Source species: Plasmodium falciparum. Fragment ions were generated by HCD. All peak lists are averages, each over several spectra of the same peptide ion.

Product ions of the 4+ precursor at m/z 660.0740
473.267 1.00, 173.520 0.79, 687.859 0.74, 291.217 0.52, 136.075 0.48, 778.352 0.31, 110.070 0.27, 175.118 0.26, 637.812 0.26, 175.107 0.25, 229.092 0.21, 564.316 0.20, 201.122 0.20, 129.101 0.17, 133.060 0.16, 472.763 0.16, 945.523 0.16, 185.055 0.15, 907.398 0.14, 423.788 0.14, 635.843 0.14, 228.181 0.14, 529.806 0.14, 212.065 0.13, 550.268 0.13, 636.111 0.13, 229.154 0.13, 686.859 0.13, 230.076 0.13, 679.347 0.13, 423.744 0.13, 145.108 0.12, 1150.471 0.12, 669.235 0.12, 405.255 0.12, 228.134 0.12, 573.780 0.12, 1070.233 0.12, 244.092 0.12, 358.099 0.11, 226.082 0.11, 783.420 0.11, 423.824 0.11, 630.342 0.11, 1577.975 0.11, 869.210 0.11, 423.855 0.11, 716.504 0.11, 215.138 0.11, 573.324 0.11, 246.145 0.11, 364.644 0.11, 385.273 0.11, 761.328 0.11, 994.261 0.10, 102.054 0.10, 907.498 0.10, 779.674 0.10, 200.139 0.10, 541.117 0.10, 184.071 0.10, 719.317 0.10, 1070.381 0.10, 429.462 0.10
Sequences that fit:
* (+144.10)-K(+144.10)LNEGDISNDINEENNNFNR | 99%
Calculated monoisotopic mass: 2636.2670 Da; Residues whose order the peaks leave open: K1-D6, N12-E13, N17-N19
Fragment assignments: 175.118 = y1+ | 550.268 = y4+ | 778.352 = y6+ | 907.398 = y7+ | 1150.471 = y9+ | 945.523 = b6+ | 473.267 = b6++ | 529.806 = b7++ | 573.324 = b8++ | 630.342 = b9++ | 687.859 = b10++ | 761.328 = y6-NH3+ | 564.316 = b8-H2O++ | 679.347 = b10-NH3++ | 102.054 = imm E | 145.108 = whole tag